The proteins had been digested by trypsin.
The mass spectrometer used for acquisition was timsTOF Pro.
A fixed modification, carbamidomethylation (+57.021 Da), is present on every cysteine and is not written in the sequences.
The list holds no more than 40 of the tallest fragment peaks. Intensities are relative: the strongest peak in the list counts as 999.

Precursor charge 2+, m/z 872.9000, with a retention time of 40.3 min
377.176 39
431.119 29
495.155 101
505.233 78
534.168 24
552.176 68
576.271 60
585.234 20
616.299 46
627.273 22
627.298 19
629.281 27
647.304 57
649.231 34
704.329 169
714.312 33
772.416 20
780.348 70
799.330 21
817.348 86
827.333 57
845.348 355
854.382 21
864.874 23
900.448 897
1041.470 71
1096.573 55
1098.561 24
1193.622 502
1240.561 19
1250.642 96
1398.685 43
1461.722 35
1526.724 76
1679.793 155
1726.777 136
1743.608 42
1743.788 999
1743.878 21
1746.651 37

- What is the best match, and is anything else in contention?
  1. MSEM(+15.99)GPPVPVGAAGASDR 0.85
2. M(+15.99)SEMGPPVPVGAAGASDR 0.15

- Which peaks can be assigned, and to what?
  377.176 (y3) | 495.155 (b4) | 505.233 (y5) | 534.168 (b5-H2O) | 552.176 (b5) | 576.271 (y6) | 585.234 (b6-CH4SO) | 647.304 (y7) | 649.231 (b6) | 704.329 (y8) | 817.348 (a8) | 827.333 (b8-H2O) | 845.348 (b8) | 900.448 (y10) | 1041.470 (b10) | 1096.573 (y12) | 1193.622 (y13) | 1240.561 (b13) | 1250.642 (y14) | 1526.724 (y16)